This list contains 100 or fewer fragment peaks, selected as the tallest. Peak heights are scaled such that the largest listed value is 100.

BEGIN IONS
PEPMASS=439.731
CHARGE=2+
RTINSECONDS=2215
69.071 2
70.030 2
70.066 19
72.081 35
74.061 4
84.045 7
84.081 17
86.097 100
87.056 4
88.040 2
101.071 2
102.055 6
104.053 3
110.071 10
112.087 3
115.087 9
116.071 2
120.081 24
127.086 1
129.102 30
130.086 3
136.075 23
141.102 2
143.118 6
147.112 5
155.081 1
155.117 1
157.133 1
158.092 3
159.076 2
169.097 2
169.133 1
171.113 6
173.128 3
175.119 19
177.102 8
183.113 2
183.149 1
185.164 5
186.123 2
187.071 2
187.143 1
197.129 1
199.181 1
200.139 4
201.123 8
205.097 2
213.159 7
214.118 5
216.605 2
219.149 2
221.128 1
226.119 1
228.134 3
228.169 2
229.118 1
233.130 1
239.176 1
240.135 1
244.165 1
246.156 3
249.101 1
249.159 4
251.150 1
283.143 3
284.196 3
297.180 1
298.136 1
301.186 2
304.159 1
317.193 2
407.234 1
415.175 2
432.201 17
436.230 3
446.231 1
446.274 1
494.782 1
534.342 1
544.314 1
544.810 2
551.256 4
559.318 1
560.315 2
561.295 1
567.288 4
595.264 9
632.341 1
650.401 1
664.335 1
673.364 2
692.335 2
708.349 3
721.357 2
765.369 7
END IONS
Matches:
- LGLYPC[Carbamidomethyl]R 99%
Molecular formula: C39H63N11O10S | Theoretical neutral mass: 877.4480 Da | Matched intensity: 43% | Backbone bonds with an ion: 6 of 6 | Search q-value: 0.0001 | Observed mass: 877.447 Da
Labelled peaks: 70.066 immonium P, 86.097 immonium L/I, 112.087 immonium R-NH3, 136.075 immonium Y, 143.118 a2, 158.092 y1-NH3, 171.113 b2, 175.119 y1, 284.196 b3, 298.136 y4++, 415.175 y3-NH3, 432.201 y3, 544.314 b5, 595.264 y4, 708.349 y5, 765.369 y6

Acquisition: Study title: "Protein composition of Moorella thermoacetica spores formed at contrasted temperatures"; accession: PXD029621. Material from Moorella thermoacetica ATCC 39073 was analysed. The sample: strain: ATCC 39073; material: spores; treatment: sporulation at 55 °C; medium: meat liver agar; extract: total spore protein extract. enzyme=trypsin. The fragmentation method was HCD, and the measurements were made on Exactive Plus.